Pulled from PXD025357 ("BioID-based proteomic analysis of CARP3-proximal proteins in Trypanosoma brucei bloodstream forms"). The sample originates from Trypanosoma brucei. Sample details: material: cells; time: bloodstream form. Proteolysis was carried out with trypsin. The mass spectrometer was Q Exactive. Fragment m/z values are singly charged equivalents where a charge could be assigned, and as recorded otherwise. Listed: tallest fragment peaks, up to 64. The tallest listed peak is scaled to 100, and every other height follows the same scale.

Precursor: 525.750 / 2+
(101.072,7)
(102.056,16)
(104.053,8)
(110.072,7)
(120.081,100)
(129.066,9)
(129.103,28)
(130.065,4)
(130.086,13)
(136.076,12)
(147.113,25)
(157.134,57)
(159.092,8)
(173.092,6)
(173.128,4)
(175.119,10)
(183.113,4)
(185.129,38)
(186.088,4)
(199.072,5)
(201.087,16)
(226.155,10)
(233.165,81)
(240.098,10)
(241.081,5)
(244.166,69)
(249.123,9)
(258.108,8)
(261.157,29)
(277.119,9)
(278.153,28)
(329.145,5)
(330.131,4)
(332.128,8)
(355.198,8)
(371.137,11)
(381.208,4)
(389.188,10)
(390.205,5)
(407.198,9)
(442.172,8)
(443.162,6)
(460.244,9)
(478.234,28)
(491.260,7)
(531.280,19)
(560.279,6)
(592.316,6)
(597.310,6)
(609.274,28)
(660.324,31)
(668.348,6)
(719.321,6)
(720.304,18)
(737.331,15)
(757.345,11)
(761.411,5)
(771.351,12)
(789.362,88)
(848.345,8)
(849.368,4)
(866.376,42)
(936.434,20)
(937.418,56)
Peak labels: immonium Q (101.07), immonium E (102.06), immonium M (104.05), y1-H2O+ (129.10), y1-NH3+ (130.09), y1+ (147.11), a2+ (157.13), b2+ (185.13), y2+ (278.15), internal AEQ (329.15), internal MAE (332.13), y3-H2O+ (389.19), y3+ (407.20), y4+ (478.23), y5+ (609.27), y6-H2O+ (719.32), y6-NH3+ (720.30), y6+ (737.33), y7+ (866.38), y8+ (937.42)
Best match: LAEQMAEMK
Probability correct: 0.99
Modifications: none; Chemical formula: C43H75N11O15S2; Share of listed intensity explained: 39%; Bonds covered: 8 of 8; Neutral mass: 1049.485 Da